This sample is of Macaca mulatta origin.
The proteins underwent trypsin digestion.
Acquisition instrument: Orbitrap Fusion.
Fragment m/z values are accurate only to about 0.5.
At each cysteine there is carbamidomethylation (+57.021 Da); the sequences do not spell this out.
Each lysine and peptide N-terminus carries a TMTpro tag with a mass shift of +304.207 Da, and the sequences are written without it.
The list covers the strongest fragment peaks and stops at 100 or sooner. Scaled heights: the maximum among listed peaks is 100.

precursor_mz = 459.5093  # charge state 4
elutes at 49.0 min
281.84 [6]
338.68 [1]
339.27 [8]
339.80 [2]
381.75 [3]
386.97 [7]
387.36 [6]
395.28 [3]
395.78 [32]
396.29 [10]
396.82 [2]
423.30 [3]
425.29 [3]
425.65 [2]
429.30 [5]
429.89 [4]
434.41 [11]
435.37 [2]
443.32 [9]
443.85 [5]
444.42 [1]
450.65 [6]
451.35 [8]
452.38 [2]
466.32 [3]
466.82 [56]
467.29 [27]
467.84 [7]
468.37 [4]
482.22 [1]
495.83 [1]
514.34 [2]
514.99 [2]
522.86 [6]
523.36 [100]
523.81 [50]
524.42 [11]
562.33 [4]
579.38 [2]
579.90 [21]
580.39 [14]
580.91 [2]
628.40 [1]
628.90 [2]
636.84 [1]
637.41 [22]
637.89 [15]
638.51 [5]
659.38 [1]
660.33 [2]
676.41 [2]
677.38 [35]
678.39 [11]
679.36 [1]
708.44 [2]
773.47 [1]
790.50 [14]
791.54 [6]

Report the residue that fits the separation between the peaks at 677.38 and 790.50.
A residue mass of 113.08, that of leucine or isoleucine (L/I), matches the observed gap of 113.12.

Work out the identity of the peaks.
451.35 → y1
466.82 → y5++
523.36 → y6++
579.90 → y7++
637.41 → y8++
562.33 → b2
677.38 → b3
339.27 → b3++
790.50 → b4
395.78 → b4++
443.32 → b5-H2O++
434.41 → b1 or y1-NH3
452.38 → y1 isotope
678.39 → b3 isotope
791.54 → b4 isotope

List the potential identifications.
EQDLLSHEQK (99%)

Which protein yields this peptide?
Semenogelin II (A0A5F8AN13), residues 708 to 717; it is shared, with other genes numbering 1.

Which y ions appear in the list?
y1, y5, y6, y7 and y8.

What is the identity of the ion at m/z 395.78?
m/z 395.78: b4++, the first 4 residues (EQDL), charge 2+.

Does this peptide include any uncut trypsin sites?
Count: 0.